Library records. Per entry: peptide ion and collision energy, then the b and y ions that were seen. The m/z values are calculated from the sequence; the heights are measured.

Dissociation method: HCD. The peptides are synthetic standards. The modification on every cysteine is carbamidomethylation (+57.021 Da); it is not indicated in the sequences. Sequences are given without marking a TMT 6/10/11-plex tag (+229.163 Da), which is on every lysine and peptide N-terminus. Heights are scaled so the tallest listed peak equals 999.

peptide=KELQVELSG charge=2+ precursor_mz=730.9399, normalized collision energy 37
593.366,999 b6(2+)
479.310,599 b4(2+)
528.845,330 b5(2+)
649.908,190 b7(2+)
163.071,50 y2
693.424,50 b8(2+)
957.613,50 b4
716.471,30 b2
1185.724,30 b6
276.155,20 y3
587.428,20 b1
829.555,20 b3
1056.682,20 b5

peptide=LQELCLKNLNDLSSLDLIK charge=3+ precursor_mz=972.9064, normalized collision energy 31
900.508,999 b11(2+)
1158.138,642 b16(2+)
602.444,428 y3
376.276,357 y1
1117.703,357 y8
957.050,285 b12(2+)
1214.680,285 b17(2+)
672.410,214 b7(2+)
717.471,214 y4
785.973,214 b9(2+)
842.995,214 b10(2+)
1000.566,214 b13(2+)
1004.619,214 y7
1271.222,214 b18(2+)
1287.733,214 y18(2+)
343.254,143 b1
489.360,143 y2
729.431,143 b8(2+)
917.587,143 y6
1044.082,143 b14(2+)
1100.624,143 b15(2+)
1102.640,143 y15(2+)
1346.773,143 y10
600.355,71 b3
713.440,71 b4
830.555,71 y5
966.083,71 y13(2+)
1223.703,71 y17(2+)
1232.730,71 y9

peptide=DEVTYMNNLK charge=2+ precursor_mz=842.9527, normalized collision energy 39
376.276,999 y1
474.240,649 b2
345.197,460 b1
674.356,410 b4
489.360,340 y2
573.308,340 b3
837.419,290 b5
968.460,150 b6
717.446,140 y4
848.486,140 y5
603.403,130 y3
1011.549,120 y6
1112.597,120 y7
1082.503,90 b7
1196.546,60 b8

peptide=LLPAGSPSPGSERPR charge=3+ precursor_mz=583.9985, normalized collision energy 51
456.338,999 b2
343.254,879 b1
272.172,180 y2
175.119,130 y1
681.450,130 b5
624.428,110 b4
399.714,70 y7(2+)
553.391,40 b3
798.422,40 y7
701.369,30 y6
768.482,30 b6
428.273,20 y3
443.230,20 y8(2+)
214.640,10 y3(2+)
644.347,10 y5
885.454,10 y8
982.506,10 y9

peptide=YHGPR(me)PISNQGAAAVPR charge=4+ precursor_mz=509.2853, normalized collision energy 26
476.272,999 b6(2+)
513.314,999 y5
484.263,799 b11(3+)
442.277,639 y4
633.351,639 b9(2+)
725.891,619 b11(2+)
465.256,599 b10(3+)
641.373,420 y7
761.410,400 b12(2+)
584.352,280 y6
371.240,260 y3
265.650,250 b2(2+)
422.570,230 b9(3+)
272.172,220 y2
530.292,210 b2
507.942,190 b12(3+)
294.161,170 b3(2+)
697.381,150 b10(2+)
576.330,120 b8(2+)
257.161,100 y5(2+)
532.814,70 b7(2+)
175.119,60 y1
796.928,40 b13(2+)
292.679,30 y6(2+)
450.925,30 y13(3+)
531.621,30 b13(3+)
427.745,20 b5(2+)
832.447,20 b14(2+)
186.124,10 y3(2+)
355.545,10 b7(3+)
384.556,10 b8(3+)
385.219,10 y8(2+)

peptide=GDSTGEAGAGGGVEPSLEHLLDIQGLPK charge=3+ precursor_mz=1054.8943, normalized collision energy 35
473.328,999 y2
1374.633,350 b14
376.276,290 y1
643.434,230 y4
1140.053,220 b22(2+)
999.604,180 y7
1112.688,170 y8
1146.522,170 b12
1245.591,170 b13
776.362,160 b6
884.577,160 y6
969.456,160 b19(2+)
771.493,140 y5
975.458,130 b9
402.219,120 b2
847.399,120 b7
904.421,120 b8
1800.845,90 b18
586.413,80 y3
1032.479,80 b10
1225.772,80 y9
590.298,50 b4
681.919,50 y10(2+)
895.025,50 y14(2+)
1089.501,50 b11
1362.831,50 y10
647.320,40 b5
1025.998,40 b20(2+)
1082.540,40 b21(2+)
1158.642,30 y21(2+)
1558.718,30 b16
489.251,20 b3

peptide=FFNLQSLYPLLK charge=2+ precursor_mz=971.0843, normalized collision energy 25
699.497,999 y4
1242.672,779 b8
862.560,480 y5
1079.609,420 b7
376.276,400 y1
879.493,330 b5
1062.676,310 y7
751.434,260 b4
1565.893,220 b11
1190.735,210 y8
966.525,180 b6
377.239,170 b1
638.350,160 b3
489.360,150 y2
524.307,130 b2
975.644,130 y6
1564.930,120 y11
1417.862,110 y10
1452.809,110 b10
1303.819,100 y9
602.444,30 y3

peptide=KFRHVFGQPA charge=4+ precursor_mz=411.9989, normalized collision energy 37
187.108,999 y2
444.276,699 b7(3+)
343.224,519 b4(3+)
425.269,450 b6(3+)
445.802,440 b3(2+)
376.246,370 b5(3+)
665.911,370 b7(2+)
486.963,350 b8(3+)
563.866,310 b5(2+)
514.332,300 b4(2+)
637.400,280 b6(2+)
294.218,170 b1(2+)
297.537,60 b3(3+)
367.752,30 b2(2+)

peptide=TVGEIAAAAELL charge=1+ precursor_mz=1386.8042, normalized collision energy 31
800.472,999 b6
871.509,959 b7
942.546,869 b8
616.350,809 b4
729.434,729 b5
1142.625,689 b10
1013.583,549 b9
1255.710,310 b11
430.286,250 b2
331.218,180 b1
487.308,100 b3
245.186,10 y2

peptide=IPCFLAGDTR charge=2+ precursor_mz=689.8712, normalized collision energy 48
276.167,999 y2
175.119,270 y1
343.254,240 b1
600.338,50 b3
1036.488,40 y9
519.252,30 y5
747.406,30 b4
448.215,20 y4
632.336,20 y6
779.405,20 y7
939.435,10 y8

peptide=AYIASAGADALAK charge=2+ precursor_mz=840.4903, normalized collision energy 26
631.434,999 y4
577.355,849 b3
1103.626,709 y10
1049.547,679 b9
874.520,659 y7
464.271,639 b2
648.392,639 b4
1032.589,569 y9
376.276,529 y1
301.207,490 b1
806.461,470 b6
447.313,460 y2
735.424,370 b5
945.557,340 y8
1216.710,300 y11
1379.773,260 y12
746.461,250 y5
1233.668,230 b11
1304.705,230 b12
934.520,210 b8
560.397,180 y3
817.498,170 y6
1120.584,170 b10
863.482,160 b7
690.390,30 y12(2+)

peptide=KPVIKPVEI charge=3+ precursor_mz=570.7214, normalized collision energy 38
294.218,999 b1(2+)
392.278,360 b3(2+)
627.449,360 b5(2+)
587.428,320 b1
457.266,220 y4
1123.729,220 y8
448.820,210 b4(2+)
814.524,140 y5
261.145,70 y2
342.744,70 b2(2+)
927.608,70 y6
896.633,60 b4
783.549,50 b3
562.368,40 y8(2+)
132.102,30 y1
725.510,30 b7(2+)
790.031,30 b8(2+)
360.213,20 y3
684.481,20 b2
1026.676,20 y7
675.976,10 b6(2+)

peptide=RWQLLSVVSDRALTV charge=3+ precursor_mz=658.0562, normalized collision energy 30
507.308,999 b6(2+)
463.792,970 b5(2+)
860.484,970 y8
761.415,913 y7
606.377,771 b8(2+)
556.843,714 b7(2+)
1046.584,714 y10
707.406,685 b10(2+)
559.356,542 y5
219.134,457 y2
407.250,457 b4(2+)
649.893,285 b9(2+)
877.517,257 b13(2+)
959.552,257 y9
286.679,228 b2(2+)
350.708,228 b3(2+)
118.086,200 y1
1159.668,200 y11
674.383,143 y6
1013.609,114 b6